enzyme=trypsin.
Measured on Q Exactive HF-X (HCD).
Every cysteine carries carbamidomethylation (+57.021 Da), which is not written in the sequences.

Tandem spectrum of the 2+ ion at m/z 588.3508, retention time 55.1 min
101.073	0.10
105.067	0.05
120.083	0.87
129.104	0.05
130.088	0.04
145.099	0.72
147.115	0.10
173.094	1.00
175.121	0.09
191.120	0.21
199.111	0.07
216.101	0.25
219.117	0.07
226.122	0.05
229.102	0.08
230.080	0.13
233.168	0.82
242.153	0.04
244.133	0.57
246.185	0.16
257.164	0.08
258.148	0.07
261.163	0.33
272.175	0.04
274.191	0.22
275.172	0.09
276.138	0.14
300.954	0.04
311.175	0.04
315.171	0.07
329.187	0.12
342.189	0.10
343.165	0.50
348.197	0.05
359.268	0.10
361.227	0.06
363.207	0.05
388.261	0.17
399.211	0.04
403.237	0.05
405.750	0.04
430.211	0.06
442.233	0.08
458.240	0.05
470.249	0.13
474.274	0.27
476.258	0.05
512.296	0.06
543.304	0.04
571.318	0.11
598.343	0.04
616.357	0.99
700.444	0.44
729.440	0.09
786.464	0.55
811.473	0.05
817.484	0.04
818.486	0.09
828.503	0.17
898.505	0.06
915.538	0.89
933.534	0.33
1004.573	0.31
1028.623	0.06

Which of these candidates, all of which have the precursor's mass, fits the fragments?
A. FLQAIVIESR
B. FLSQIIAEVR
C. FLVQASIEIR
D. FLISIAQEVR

FLSQIIAEVR, listed as B. Match counts for b and y ions: 4 for A, 11 for B, 4 for C and 6 for D.

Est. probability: 99%
Assigned peaks: 101.073 -> imm Q, 120.083 -> imm F, 175.121 -> y(1), 233.168 -> a(2), 257.164 -> y(2)-NH3, 261.163 -> b(2), 274.191 -> y(2), 311.175 -> LSQ-H2O internal, 329.187 -> LSQ internal, 348.197 -> b(3), 403.237 -> y(3), 405.750 -> y(7)-H2O^2, 474.274 -> y(4), 476.258 -> b(4), 700.444 -> y(6), 811.473 -> y(7)-NH3, 828.503 -> y(7), 898.505 -> y(8)-NH3, 915.538 -> y(8), 1028.623 -> y(9)
Another precursor seems to contribute: TAAFGLPMLQK [z=2] - 147.115 -> y(1), 173.094 -> b(2), 244.133 -> b(3), 275.172 -> y(2), 388.261 -> y(3), 616.357 -> y(5), 729.440 -> y(6), 786.464 -> y(7), 933.534 -> y(8), 1004.573 -> y(9)